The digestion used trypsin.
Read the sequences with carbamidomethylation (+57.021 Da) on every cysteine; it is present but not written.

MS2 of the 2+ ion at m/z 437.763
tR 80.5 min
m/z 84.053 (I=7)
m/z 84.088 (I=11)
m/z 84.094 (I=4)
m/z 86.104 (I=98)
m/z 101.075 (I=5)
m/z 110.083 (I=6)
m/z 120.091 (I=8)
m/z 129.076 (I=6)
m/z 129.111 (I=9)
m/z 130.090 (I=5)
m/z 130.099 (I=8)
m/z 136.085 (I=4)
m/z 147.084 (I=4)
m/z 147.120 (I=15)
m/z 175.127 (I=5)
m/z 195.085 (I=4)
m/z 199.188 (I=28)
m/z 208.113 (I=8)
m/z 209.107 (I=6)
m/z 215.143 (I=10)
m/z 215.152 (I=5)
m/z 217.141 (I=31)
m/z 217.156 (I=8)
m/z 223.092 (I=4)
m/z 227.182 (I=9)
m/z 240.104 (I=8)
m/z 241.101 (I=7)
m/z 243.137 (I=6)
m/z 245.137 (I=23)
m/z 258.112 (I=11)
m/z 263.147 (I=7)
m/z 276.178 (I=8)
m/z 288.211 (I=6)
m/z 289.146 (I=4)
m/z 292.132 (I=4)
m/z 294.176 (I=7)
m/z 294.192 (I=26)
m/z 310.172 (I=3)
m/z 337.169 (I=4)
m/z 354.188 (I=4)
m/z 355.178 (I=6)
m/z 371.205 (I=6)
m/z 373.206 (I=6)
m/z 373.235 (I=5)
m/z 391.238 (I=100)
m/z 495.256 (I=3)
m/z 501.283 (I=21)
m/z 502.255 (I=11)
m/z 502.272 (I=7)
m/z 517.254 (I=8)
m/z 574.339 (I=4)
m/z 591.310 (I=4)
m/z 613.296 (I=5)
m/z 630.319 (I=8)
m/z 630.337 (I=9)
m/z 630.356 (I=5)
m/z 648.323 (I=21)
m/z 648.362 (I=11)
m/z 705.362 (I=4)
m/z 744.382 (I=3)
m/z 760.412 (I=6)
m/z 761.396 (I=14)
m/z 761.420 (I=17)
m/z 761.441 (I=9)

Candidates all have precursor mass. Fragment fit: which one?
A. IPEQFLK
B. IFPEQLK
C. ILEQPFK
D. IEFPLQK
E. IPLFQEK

The answer is ILEQPFK, option C.

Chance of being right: 90%
Peaks accounted for: 294.176 (y2), 391.238 (y3), 648.323 (y5), 761.420 (y6), 501.283 (y4-H2O), 502.272 (y4-NH3), 630.319 (y5-H2O), 744.382 (y6-NH3)